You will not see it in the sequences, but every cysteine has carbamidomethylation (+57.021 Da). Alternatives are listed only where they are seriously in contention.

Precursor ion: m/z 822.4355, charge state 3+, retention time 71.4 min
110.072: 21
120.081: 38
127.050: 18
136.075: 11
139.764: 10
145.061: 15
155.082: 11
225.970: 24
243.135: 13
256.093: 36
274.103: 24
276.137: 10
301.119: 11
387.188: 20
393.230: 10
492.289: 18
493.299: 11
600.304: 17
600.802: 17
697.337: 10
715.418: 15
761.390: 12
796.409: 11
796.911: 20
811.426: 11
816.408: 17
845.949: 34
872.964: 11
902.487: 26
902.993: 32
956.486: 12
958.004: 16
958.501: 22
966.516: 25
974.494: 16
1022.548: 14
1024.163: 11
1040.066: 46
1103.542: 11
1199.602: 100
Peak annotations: 715.418 is y6, 974.494 is y9, 1199.602 is y11, 600.304 is y11(2+), 796.409 is y15(2+), 845.949 is y16(2+), 902.487 is y17(2+), 966.516 is y18(2+), 1040.066 is y19(2+), 145.061 is b2, 274.103 is b3, 387.188 is b4, 956.486 is y9-H2O, 958.004 is y18-NH3(2+), 127.050 is b2-H2O, 256.093 is b3-H2O, 243.135 is int(EL), 110.072 is immonium H, 120.081 is immonium F, 600.802 is y11(2+)+i, 796.911 is y15(2+)+i, 902.993 is y17(2+)+i, 958.501 is y18-NH3(2+)+i
Best match: GSELFQLVAAHLPQSGDQLVEAR (prob. 90%)
Residues whose order the peaks leave open: G1-S2, A9-L12, P13-Q14, S15-D17, Q18-R23

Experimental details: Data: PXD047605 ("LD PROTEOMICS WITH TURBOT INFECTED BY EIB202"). The sample was taken from Scophthalmus maximus. Experimental condition: material: liver lipid droplets; time: 48 hours post-injection; treatment: PBS injection (control). The digesting enzyme was trypsin. Fragment spectra were generated by HCD and measured on Q Exactive HF.